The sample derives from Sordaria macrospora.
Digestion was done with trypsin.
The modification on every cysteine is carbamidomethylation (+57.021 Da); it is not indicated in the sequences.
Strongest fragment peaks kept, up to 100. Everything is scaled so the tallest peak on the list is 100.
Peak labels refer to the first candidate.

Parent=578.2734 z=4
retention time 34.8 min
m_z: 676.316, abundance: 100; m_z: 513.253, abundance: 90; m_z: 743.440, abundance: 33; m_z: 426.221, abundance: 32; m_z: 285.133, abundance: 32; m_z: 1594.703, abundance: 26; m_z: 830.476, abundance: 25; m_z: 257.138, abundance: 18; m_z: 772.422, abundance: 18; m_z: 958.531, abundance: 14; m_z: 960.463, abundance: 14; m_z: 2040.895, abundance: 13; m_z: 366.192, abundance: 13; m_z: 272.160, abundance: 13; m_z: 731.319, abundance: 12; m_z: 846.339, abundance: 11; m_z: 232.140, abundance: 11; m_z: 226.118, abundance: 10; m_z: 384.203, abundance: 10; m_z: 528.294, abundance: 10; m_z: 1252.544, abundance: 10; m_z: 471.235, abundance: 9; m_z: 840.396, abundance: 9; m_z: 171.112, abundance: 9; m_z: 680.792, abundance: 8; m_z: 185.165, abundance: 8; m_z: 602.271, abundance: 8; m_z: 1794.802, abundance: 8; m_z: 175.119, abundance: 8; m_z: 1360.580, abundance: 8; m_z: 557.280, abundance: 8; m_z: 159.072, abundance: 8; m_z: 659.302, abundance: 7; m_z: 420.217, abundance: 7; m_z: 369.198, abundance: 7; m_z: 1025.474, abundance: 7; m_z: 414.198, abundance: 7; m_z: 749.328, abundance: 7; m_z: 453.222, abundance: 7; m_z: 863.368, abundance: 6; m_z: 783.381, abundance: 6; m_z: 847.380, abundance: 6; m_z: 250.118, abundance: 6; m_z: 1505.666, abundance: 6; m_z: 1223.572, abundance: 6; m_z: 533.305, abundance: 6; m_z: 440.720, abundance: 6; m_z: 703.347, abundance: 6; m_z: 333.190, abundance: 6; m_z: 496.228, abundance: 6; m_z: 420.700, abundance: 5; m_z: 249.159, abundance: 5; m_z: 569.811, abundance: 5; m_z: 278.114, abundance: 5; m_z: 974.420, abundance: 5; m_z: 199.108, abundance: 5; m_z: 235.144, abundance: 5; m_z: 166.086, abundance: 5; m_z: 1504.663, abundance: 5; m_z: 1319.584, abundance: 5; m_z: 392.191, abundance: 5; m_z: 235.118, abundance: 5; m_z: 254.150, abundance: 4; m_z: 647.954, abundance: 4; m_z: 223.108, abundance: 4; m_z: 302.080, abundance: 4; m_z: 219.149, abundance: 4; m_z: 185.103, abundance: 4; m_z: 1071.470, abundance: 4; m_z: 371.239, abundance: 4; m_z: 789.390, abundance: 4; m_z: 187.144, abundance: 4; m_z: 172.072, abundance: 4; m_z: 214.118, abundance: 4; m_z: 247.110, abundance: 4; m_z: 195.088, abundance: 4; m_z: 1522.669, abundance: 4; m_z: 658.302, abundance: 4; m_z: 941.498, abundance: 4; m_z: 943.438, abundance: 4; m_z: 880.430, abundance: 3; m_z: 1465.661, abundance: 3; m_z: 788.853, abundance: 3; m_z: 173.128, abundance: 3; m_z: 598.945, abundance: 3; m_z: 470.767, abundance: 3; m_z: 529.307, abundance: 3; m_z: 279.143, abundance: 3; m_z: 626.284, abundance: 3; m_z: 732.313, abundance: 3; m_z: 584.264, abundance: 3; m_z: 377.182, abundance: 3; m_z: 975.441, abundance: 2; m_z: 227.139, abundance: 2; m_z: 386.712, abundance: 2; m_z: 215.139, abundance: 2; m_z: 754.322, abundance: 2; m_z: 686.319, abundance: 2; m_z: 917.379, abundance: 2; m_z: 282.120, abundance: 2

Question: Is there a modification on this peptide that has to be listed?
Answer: No, nothing to report.

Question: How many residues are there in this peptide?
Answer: Residues: 20.

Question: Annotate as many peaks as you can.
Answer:
m/z 171.112: internal GL
m/z 172.072: internal NG
m/z 175.119: y1
m/z 185.103: y3 2+
m/z 195.088: internal GH
m/z 214.118: internal VN
m/z 232.140: y2
m/z 250.118: internal NY-CO
m/z 257.138: a2
m/z 278.114: internal NY
m/z 282.120: internal SGH
m/z 285.133: b2
m/z 366.192: b3-H2O
m/z 369.198: y3
m/z 377.182: internal NYV
m/z 384.203: b3
m/z 426.221: y4
m/z 453.222: b4-H2O
m/z 471.235: b4
m/z 496.228: y5-NH3
m/z 513.253: y5
m/z 584.264: b5-H2O
m/z 602.271: b5
m/z 626.284: b10 2+
m/z 658.302: y6-H2O
m/z 676.316: y6
m/z 731.319: b6
m/z 789.390: y7
m/z 846.339: b7
m/z 943.438: y9-NH3
m/z 960.463: y9
m/z 1071.470: b9-NH3
m/z 1504.663: b13-NH3
m/z 1505.666: b13-NH3 isotope

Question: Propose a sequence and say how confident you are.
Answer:
1) HFVSMEDKNYVNGLYSGHGR (confidence 0.99)
Probably co-isolated: TPQSPISITGR, 2+, precursor 578.82. Ions: b2 199.108, y3 333.190, b4 414.198, y5 533.305, y7 743.440, y8 830.476, y9 958.531